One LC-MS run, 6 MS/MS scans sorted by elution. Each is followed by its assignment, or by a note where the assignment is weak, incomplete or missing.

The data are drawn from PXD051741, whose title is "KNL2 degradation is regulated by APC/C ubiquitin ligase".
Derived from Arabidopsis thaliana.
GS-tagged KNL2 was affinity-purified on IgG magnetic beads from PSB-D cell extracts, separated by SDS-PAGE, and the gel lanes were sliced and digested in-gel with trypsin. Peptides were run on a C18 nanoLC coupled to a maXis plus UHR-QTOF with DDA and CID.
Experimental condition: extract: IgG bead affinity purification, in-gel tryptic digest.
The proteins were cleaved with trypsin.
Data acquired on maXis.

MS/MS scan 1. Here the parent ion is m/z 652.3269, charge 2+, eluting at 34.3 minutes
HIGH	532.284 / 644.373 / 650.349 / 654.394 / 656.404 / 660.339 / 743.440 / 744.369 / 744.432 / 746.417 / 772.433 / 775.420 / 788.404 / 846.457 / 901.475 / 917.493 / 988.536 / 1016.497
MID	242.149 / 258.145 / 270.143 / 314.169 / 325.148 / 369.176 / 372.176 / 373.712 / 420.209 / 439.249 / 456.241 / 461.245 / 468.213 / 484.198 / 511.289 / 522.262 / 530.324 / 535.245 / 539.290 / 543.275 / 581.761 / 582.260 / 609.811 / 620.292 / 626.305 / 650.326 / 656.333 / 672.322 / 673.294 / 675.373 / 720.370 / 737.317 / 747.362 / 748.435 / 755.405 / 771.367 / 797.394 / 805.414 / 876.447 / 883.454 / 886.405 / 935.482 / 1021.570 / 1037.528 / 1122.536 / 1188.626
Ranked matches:
1. SSLDEQNLELR, high, 99%
Theoretical neutral mass: 1302.6416 Da
Mass error: -1.8 ppm
Matched intensity: 21%
Bonds covered: 5 of 10
Precursor neutral mass: 1302.639 Da
Assignments: {"270.143": "b3-18", "530.324": "y4", "644.373": "y5", "755.405": "y6-17", "772.433": "y6", "883.454": "y7-18", "901.475": "y7", "1016.497": "y8"}
Further peaks fit a co-eluting peptide: LAEAAATLEEGVK, charge 2, m/z 651.35; its peaks: b3 314.169, y7 775.420, y8 846.457, y9 917.493, y10 988.536

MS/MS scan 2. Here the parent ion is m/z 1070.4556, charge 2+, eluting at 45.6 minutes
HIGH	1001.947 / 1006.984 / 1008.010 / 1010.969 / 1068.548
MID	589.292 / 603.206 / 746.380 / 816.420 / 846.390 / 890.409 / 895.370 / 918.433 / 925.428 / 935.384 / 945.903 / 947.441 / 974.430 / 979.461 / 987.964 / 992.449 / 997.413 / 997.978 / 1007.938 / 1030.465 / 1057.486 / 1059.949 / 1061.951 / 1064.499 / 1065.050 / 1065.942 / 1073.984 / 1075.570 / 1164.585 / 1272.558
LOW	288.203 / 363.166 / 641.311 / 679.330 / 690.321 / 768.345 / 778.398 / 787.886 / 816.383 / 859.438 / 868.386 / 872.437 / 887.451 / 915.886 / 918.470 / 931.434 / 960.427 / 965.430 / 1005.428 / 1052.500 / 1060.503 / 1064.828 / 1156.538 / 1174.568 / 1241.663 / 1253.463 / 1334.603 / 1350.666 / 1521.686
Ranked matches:
1. M(ox)GSDNVWC(cam)EGTAAGVDADLR, fairly high, 90%
Theoretical neutral mass: 2138.8997 Da
Mass error: -1.4 ppm
Matched intensity: 9%
Bonds covered: 6 of 19
Precursor neutral mass: 2138.897 Da
Assignments: {"288.203": "y2", "589.292": "y5", "603.206": "b6-17", "816.420": "y8", "887.451": "y9", "1061.951": "parent-17^2+", "1174.568": "y12", "1253.463": "b11", "1334.603": "y13"}

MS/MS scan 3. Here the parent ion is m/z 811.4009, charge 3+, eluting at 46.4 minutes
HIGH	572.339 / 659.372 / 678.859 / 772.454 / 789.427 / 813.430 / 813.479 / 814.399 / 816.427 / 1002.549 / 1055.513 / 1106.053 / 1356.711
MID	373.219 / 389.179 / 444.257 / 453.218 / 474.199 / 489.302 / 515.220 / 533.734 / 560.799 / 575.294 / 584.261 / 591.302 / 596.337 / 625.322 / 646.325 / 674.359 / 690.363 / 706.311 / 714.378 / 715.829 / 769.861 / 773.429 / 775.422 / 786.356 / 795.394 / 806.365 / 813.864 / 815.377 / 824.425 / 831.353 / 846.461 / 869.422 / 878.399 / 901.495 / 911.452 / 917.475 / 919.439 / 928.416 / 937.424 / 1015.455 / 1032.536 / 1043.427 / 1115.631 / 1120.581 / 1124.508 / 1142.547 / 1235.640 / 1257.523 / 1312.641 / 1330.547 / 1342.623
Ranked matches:
1. HC(cam)ESLSTLSSTNLTEISPGLSAK, fairly high, 90%
Theoretical neutral mass: 2431.1901 Da
Mass error: -3.8 ppm
Matched intensity: 20%
Bonds covered: 8 of 22
Precursor neutral mass: 2431.181 Da
Assignments: {"572.339": "y6", "659.372": "y7", "715.829": "b13^2+", "772.454": "y8", "878.399": "b16-18^2+", "901.495": "y9", "928.416": "b8", "1002.549": "y10", "1015.455": "b9", "1055.513": "b20-18^2+", "1115.631": "y11"}

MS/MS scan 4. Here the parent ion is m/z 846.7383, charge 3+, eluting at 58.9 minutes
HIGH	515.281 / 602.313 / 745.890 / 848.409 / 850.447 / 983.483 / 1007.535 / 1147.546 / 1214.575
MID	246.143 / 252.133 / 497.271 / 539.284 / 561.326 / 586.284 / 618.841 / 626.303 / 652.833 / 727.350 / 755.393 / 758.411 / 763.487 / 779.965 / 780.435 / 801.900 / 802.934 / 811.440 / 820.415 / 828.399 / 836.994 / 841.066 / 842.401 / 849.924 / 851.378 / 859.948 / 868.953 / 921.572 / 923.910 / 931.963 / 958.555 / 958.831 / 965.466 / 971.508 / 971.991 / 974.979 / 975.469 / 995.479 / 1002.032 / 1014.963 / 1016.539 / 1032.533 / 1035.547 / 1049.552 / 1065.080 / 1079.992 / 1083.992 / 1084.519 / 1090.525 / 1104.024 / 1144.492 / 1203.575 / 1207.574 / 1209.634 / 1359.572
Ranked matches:
1. MLSTNESFRPTALDFTGSNFFR, fairly high, 90%
Theoretical neutral mass: 2537.2009 Da
Mass error: -3.1 ppm
Matched intensity: 12%
Bonds covered: 7 of 21
Precursor neutral mass: 2537.193 Da
Assignments: {"727.350": "y6", "828.399": "y7", "841.066": "parent-17^3+", "931.963": "y16^2+", "975.469": "y8", "1104.024": "y19^2+", "1147.546": "y20^2+", "1203.575": "y10"}

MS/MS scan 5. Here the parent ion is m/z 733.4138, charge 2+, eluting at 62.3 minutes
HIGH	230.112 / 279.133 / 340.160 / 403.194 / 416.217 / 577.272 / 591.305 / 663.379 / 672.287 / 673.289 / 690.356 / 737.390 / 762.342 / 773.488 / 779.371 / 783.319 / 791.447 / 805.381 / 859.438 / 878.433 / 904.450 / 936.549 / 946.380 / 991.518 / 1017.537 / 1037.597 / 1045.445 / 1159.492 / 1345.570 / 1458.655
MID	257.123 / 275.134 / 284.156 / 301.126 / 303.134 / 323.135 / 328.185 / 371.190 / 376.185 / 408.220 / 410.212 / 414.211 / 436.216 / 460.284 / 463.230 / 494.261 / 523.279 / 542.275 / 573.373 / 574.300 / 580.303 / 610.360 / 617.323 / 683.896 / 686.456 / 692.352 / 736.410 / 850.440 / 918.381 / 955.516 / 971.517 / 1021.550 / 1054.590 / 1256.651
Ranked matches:
1. LDTVTYSLLALTR, fairly high, 90%
Theoretical neutral mass: 1464.8188 Da
Mass error: -3.9 ppm
Matched intensity: 10%
Bonds covered: 6 of 12
Precursor neutral mass: 1464.813 Da
Assignments: {"460.284": "y4", "573.373": "y5", "610.360": "y11-18^2+", "686.456": "y6", "773.488": "y7", "936.549": "y8", "1037.597": "y9"}

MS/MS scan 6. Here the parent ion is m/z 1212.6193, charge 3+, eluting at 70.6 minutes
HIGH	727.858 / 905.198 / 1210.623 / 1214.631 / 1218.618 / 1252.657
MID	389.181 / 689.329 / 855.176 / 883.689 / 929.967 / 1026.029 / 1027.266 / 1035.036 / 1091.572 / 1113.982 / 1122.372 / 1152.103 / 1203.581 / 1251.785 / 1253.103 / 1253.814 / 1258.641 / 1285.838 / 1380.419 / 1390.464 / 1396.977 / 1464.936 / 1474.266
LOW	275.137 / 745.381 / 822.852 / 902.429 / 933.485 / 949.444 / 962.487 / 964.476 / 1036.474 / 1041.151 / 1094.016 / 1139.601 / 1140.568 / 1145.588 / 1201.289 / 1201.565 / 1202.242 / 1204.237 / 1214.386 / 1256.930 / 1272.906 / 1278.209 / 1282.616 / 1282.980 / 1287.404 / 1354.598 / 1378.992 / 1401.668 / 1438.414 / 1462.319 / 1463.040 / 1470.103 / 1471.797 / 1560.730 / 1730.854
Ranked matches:
1. M(ox)QIGSGVPYSPLSPLDIPTVIPPSDTPQSEVLER, low, 60%
2. anything else, low, 40%
Precursor neutral mass: 3634.836 Da
Assignments: {"389.181": "b3", "689.329": "b7", "727.858": "y13^2+", "949.444": "b9", "1036.474": "b10", "1152.103": "y21^2+", "1474.266": "y27^2+"}